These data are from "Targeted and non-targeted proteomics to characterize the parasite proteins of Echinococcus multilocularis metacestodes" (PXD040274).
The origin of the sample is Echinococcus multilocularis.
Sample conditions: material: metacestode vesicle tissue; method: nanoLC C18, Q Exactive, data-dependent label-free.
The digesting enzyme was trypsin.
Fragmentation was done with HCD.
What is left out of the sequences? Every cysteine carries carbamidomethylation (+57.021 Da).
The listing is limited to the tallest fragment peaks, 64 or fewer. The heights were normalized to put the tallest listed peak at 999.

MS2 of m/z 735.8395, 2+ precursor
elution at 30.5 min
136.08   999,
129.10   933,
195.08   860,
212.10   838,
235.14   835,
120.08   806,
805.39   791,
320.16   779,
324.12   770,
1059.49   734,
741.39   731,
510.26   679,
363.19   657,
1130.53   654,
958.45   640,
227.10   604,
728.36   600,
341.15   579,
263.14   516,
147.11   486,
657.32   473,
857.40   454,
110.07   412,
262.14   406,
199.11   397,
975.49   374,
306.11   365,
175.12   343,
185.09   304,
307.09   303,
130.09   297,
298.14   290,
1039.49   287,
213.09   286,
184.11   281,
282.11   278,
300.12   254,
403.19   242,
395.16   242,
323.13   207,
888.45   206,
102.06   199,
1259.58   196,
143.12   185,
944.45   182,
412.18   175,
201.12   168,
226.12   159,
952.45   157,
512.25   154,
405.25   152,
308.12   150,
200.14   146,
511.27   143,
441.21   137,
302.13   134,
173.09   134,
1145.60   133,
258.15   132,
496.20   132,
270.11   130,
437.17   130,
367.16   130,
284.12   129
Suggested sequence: NPEATTEAFFTDK (prob. 99%)
Mods: none
Formula: C65H95N15O24
Calculated mass: 1469.6674 Da
Precursor error: -2.0 ppm
Share of listed intensity explained: 57%
Bonds covered: 11 of 12
Protein match: long-chain-fatty-acid--CoA ligase (EmuJ_000376500, A0A068XW80)
Residues the ladder does not order: N1-P2
Ions assigned:
| m/z | ion |
|---|---|
| 147.11 | y1 +K |
| 262.14 | y2 +D |
| 363.19 | y3 +T |
| 510.26 | y4 +F |
| 657.32 | y5 +F |
| 728.36 | y6 +A |
| 857.40 | y7 +E |
| 958.45 | y8 +T |
| 1059.49 | y9 +T |
| 1130.53 | y10 +A |
| 1259.58 | y11 +E |
| 212.10 | b2 +NP |
| 341.15 | b3 +E |
| 412.18 | b4 +A |
| 129.10 | y1-H2O |
| 130.09 | y1-NH3 |
| 195.08 | b2-NH3 |
| 323.13 | b3-H2O |
| 324.12 | b3-NH3 |
| 395.16 | b4-NH3 |
| 496.20 | b5-NH3 |
| 184.11 | a2 |
| 173.09 | int AT |
| 199.11 | int PE-CO |
| 227.10 | int PE |
| 284.12 | int EAT-H2O |
| 298.14 | int PEA |
| 302.13 | int EAT |
| 102.06 | imm E |
| 120.08 | imm F |